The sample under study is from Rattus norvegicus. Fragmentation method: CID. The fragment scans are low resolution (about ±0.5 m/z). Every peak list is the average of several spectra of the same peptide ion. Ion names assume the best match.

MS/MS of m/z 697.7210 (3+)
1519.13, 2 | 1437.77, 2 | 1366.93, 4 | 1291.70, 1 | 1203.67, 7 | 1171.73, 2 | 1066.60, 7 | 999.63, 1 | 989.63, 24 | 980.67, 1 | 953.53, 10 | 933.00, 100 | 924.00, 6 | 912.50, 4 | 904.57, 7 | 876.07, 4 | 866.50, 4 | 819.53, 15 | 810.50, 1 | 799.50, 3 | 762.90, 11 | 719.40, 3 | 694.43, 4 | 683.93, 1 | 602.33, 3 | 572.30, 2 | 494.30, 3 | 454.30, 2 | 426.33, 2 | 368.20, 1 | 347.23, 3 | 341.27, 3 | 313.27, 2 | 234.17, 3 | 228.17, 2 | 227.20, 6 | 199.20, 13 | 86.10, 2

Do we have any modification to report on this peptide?
No reportable modification.

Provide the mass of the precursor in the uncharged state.
2090.141 Da, which is the difference m/z − 1.00728 multiplied by 3.

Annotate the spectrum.
y2 (234.17), y3 (347.23), y4 (494.30), y6 (694.43), y8 (866.50), y9 (953.53), y10 (1066.60), y11 (1203.67), y11²⁺ (602.33), y13 (1437.77), y13²⁺ (719.40), y14²⁺ (762.90), y15²⁺ (819.53), y16²⁺ (876.07), y17²⁺ (904.57), y18²⁺ (933.00), y19²⁺ (989.63), b2 (227.20), b4 (341.27), b5 (454.30), b16²⁺ (799.50), y18-H2O²⁺ (924.00), a2 (199.20), a4 (313.27)

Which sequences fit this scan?
  ILGGLLSAYHLSGDSLFLSK (99%)

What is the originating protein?
Endoplasmic reticulum mannosyl-oligosaccharide 1,2-alpha-mannosidase (Man1b1, B2GUY0), residues 293 to 312.

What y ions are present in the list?
y2, y3, y4, y6, y8, y9, y10, y11, y13, y14, y15, y16, y17, y18 and y19.